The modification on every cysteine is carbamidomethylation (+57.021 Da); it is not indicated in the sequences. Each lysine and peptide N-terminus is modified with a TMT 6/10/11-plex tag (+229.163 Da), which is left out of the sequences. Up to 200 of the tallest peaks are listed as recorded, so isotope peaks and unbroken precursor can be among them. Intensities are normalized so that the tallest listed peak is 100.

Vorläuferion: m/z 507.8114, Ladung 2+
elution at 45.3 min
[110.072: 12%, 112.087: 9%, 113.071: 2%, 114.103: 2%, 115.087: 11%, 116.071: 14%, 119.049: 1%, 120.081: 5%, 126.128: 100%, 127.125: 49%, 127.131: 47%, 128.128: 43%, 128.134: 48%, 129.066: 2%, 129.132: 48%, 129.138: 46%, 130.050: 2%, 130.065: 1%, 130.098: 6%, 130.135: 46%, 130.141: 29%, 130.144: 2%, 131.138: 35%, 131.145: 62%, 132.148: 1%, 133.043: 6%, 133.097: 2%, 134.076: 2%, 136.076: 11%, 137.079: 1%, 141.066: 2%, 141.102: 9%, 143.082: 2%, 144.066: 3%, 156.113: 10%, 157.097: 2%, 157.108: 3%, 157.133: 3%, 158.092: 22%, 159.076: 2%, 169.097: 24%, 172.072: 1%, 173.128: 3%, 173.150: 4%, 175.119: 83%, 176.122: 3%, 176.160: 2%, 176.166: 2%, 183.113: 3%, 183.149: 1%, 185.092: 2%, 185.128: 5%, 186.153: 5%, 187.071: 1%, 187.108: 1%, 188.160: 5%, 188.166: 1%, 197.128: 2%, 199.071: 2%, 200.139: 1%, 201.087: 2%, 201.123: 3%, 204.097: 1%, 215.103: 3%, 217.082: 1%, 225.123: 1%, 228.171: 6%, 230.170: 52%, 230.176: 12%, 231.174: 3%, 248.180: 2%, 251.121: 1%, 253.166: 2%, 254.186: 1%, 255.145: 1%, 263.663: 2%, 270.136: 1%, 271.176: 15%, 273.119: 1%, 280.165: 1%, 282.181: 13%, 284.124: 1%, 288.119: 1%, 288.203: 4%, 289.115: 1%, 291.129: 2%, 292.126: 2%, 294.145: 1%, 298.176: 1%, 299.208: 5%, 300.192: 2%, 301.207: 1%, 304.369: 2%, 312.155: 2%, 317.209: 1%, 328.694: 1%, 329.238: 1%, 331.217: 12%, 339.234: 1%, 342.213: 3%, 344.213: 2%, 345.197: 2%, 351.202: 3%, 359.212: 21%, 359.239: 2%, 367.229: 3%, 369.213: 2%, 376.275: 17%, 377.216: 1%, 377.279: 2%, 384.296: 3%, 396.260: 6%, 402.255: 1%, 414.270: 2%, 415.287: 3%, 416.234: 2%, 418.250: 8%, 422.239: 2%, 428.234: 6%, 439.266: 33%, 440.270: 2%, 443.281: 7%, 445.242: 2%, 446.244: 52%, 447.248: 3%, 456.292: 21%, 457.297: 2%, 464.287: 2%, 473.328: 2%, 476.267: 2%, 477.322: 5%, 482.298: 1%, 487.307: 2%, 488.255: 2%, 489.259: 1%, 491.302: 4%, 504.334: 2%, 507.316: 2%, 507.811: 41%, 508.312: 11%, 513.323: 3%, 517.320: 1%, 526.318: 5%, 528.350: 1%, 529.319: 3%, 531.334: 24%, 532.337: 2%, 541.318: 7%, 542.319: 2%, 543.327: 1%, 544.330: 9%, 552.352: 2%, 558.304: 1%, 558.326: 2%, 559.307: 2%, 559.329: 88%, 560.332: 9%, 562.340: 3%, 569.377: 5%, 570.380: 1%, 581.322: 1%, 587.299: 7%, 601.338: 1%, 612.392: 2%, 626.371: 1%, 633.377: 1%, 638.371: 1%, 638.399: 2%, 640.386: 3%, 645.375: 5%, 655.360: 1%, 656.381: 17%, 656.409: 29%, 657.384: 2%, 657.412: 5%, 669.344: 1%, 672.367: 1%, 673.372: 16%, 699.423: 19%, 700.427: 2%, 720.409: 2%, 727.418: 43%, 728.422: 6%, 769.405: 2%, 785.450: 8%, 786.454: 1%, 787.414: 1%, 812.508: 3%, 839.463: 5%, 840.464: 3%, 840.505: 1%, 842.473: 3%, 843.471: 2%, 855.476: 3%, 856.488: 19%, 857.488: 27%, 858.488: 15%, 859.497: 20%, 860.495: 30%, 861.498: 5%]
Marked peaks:
y1 +R 175.12
y2 +L 288.20
y3 +A 359.24
y4 +P 456.29
y5 +L 569.38
y6 +S 656.41
b1 +E 359.21
b2 +S 446.24
b3 +L 559.33
b4 +P 656.38
b5 +A 727.42
b6 +L 840.51
y1-H2O 157.11
y1-NH3 158.09
y2-NH3 271.18
y3-NH3 342.21
y4-NH3 439.27
y5-NH3 552.35
y6-H2O 638.40
b2-H2O 428.23
b3-H2O 541.32
b4-H2O 638.37
a1 331.22
a2 418.25
a3 531.33
a5 699.42
a6 812.51
p^2 507.81
internal PA-CO 141.10
internal AL-CO 157.13
internal PA 169.10
internal SL-CO 173.13
internal SL-H2O 183.11
internal AL 185.13
internal SL 201.12
internal SLP-H2O 280.17
internal LPA 282.18
internal SLP 298.18
internal SLPA 369.21
imm. R-NH3 112.09
tag ion 230.17
reporter ion 126.13
reporter ion 127.13
reporter ion 127.13
reporter ion 128.13
reporter ion 128.13
reporter ion 129.13
reporter ion 129.14
reporter ion 130.14
reporter ion 130.14
reporter ion 130.14
reporter ion 131.14
reporter ion 131.15
reporter ion+i 132.15
y1+i 176.12
tag ion+i 231.17
y4-NH3+i 440.27
b2+i 447.25
y4+i 457.30
p^2+i 508.31
a3+i 532.34
b3-H2O+i 542.32
b3+i 560.33
y5+i 570.38
b4+i 657.38
y6+i 657.41
a5+i 700.43
b5+i 728.42
Match: ESLPALR
Confidence in the match: 0.99
Theoretical neutral mass: 1013.6072 Da; Bond coverage: 6 of 6; Taxon: Homo sapiens; Observed mass: 1013.608 Da

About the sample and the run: Taxon: Homo sapiens. Sample conditions: run type: fraction series; material: cells; fraction: 3. Proteins were cut into peptides with trypsin. Mass spectrometer: Q Exactive HF. Fragmentation method: HCD.